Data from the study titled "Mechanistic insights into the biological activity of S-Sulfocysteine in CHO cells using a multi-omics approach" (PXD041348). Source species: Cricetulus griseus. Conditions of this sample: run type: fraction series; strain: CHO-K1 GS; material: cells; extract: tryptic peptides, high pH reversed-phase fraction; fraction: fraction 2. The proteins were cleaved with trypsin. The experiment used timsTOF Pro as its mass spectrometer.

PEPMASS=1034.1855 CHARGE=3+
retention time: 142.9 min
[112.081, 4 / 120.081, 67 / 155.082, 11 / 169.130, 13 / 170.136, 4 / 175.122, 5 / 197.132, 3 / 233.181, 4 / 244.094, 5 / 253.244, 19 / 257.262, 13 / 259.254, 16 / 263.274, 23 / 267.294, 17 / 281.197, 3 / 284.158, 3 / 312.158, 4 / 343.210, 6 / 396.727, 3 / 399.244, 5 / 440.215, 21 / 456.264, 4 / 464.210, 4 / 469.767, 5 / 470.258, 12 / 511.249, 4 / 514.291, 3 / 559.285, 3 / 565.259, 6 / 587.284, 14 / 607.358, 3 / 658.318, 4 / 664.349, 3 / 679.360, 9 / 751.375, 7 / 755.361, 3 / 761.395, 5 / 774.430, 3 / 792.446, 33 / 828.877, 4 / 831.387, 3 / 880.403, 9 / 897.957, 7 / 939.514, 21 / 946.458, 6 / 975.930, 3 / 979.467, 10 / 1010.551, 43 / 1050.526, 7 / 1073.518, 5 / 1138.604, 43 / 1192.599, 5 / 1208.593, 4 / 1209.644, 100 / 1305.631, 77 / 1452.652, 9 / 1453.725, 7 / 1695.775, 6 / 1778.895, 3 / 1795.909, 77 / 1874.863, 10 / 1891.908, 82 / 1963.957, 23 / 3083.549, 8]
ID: (tmtpro)-TSGELFAQAPVDQFPGTAVESVTDSSR (prob. 99%)
Modified residues: a TMTpro tag on the N-terminus
Formula: C128[13C]7H211N33[15N]2O48
Monoisotopic mass: 3099.5321 Da
Mass error: +0.8 ppm
Cleavages seen: 14 of 26
Measured neutral mass: 3099.535 Da
Fragment matches: imm(F) at 120.08 | internal PG at 155.08 | y1 at 175.12 | internal DQ at 244.09 | internal PVD at 312.16 | internal PVDQ at 440.22 | y4 at 464.21 | y5 at 565.26 | internal PVDQF at 587.28 | b4 at 679.36 | b5-H2O at 774.43 | b5 at 792.45 | y8 at 880.40 | b6 at 939.51 | y18^2+ at 946.46 | y9 at 979.47 | b7 at 1010.55 | b8 at 1138.60 | y12 at 1208.59 | b9 at 1209.64 | y13 at 1305.63 | y16 at 1695.78 | b14-NH3 at 1778.90 | b14 at 1795.91 | y18-NH3 at 1874.86 | y18 at 1891.91